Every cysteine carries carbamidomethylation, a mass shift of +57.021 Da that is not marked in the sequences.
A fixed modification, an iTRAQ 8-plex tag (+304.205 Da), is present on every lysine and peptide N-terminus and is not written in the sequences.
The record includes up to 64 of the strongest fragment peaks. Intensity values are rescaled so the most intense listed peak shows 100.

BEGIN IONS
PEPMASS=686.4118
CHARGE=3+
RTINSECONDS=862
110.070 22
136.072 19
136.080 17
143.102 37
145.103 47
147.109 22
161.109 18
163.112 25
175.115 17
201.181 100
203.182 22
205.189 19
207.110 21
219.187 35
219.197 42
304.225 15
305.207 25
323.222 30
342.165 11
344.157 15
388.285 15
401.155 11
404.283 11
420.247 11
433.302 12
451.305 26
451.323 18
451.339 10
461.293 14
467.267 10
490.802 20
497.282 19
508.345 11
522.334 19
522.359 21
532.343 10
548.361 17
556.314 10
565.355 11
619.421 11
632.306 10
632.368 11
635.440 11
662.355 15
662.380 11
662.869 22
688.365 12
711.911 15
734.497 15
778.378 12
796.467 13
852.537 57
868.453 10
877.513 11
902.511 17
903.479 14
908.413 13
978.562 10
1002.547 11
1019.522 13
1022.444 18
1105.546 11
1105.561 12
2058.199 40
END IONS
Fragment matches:
| m/z | ion |
|---|---|
| 451.323 | y1+ +K |
| 522.359 | y2+ +A |
| 635.440 | y3+ +I |
| 734.497 | y4+ +V |
| 978.562 | y6+ +ED |
| 852.537 | b2+ +KD |
| 490.802 | b3++ +Q |
| 662.380 | b6++ +VED |
| 711.911 | b7++ +V |
Possible identities:
- KDQVEDVIAK	high
Explained intensity: 14%
Cleavages seen: 7 of 9
Measured neutral mass: 2056.214 Da
Order taken from the database: K1-D2, E5-D6

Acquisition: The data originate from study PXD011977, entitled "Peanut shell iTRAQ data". Sample origin: Arachis hypogaea. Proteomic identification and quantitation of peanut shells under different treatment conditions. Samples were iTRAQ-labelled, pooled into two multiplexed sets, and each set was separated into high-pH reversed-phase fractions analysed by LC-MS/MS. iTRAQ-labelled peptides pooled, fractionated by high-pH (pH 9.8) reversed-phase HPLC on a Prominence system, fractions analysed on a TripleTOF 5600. Sample details: run type: fraction series; material: shell; extract: high-pH reversed-phase peptide fraction; itraq channels: mixed treatment conditions. The proteins were cleaved with trypsin. The instrument in this experiment was TripleTOF 5600.